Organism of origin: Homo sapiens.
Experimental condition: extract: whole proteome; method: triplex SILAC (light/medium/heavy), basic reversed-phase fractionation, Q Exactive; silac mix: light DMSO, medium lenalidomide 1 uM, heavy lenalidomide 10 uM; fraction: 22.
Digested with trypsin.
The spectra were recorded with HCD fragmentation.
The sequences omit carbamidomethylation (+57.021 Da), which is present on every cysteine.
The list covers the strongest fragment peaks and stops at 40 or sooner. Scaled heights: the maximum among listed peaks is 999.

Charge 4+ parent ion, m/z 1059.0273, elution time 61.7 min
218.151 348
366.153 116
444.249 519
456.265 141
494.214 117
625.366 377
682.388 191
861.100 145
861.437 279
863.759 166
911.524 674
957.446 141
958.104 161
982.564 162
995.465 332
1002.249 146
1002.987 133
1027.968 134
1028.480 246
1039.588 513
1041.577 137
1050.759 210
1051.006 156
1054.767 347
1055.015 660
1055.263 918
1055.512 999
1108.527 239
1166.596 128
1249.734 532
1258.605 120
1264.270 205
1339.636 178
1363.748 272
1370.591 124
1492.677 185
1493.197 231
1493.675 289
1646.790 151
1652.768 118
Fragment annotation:
218.15 → y2
366.15 → b3
444.25 → y4
456.27 → y8^2+
494.21 → b4
625.37 → y12^2+
682.39 → y13^2+
911.52 → y8
957.45 → b24^3+
982.56 → y9
995.47 → b25^3+
1027.97 → b17^2+
1039.59 → y10
1054.77 → parent-NH3^4+
1055.02 → parent-NH3^4+ M+1
1055.26 → parent-NH3^4+ M+2
1055.51 → parent-NH3^4+ M+3
1108.53 → b9
1249.73 → y12
1363.75 → y13
1370.59 → b11
1492.68 → b25^2+
1652.77 → b29-H2O^2+
ID: NNHQEDKIEFDNEVDKVKQDANCVNPLGAPEKLPEAK - probable, 90%
PTMs: only the fixed ones
Elemental formula: C180H286N52O64S
Calculated mass: 4232.0444 Da
Intensity explained: 73%
Source protein: Receptor-type tyrosine-protein phosphatase C (PTPRC, P08575)
Organism: Homo sapiens
Precursor neutral mass: 4232.080 Da